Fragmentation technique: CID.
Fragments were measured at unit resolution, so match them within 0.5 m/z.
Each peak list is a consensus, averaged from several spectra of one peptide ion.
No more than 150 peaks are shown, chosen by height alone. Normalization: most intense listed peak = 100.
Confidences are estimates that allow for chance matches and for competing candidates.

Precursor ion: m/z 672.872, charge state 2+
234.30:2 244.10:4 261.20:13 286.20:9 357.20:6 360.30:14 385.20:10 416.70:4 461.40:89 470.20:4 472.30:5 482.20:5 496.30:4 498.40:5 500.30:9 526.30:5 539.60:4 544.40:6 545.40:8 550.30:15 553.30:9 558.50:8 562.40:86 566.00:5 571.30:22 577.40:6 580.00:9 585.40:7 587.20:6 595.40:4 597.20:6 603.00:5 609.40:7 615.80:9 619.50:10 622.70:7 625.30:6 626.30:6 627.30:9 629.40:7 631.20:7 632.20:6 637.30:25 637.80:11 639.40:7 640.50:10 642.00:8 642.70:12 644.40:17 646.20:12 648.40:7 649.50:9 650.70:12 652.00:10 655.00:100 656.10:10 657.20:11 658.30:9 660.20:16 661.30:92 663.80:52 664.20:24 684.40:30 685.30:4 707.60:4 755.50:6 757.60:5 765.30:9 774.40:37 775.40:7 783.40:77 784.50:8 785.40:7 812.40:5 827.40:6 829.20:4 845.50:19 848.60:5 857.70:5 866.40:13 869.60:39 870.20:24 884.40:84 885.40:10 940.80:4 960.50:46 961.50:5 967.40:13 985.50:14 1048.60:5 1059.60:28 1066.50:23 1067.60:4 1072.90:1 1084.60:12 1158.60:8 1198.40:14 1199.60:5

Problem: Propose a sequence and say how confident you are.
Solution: GEVVDAIVTTVNK 99%

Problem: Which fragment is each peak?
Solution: 261.20 y2+, 360.30 y3+, 461.40 y4+, 562.40 y5+, 661.30 y6+, 774.40 y7+, 845.50 y8+, 960.50 y9+, 1059.60 y10+, 1158.60 y11+, 580.00 y11++, 286.20 b3+, 385.20 b4+, 500.30 b5+, 571.30 b6+, 684.40 b7+, 783.40 b8+, 884.40 b9+, 985.50 b10+, 1084.60 b11+, 244.10 y2-NH3+, 827.40 y8-H2O+, 482.20 b5-H2O+, 553.30 b6-H2O+, 765.30 b8-H2O+, 866.40 b9-H2O+, 967.40 b10-H2O+, 1066.50 b11-H2O+, 357.20 a4+, 644.40 y12++ or y6-NH3+, 663.80 parent-H2O++, 685.30 b7+ isotope, 775.40 y7+ isotope, 784.50 b8+ isotope, 885.40 b9+ isotope, 961.50 y9+ isotope, 1067.60 b11-H2O+ isotope

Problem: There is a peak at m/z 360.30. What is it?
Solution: m/z: 360.30 | Ion: y3+ | Description: the last 3 residues (VNK), charge 1+

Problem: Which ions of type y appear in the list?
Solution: y2, y3, y4, y5, y6, y7, y8, y9, y10 and y11.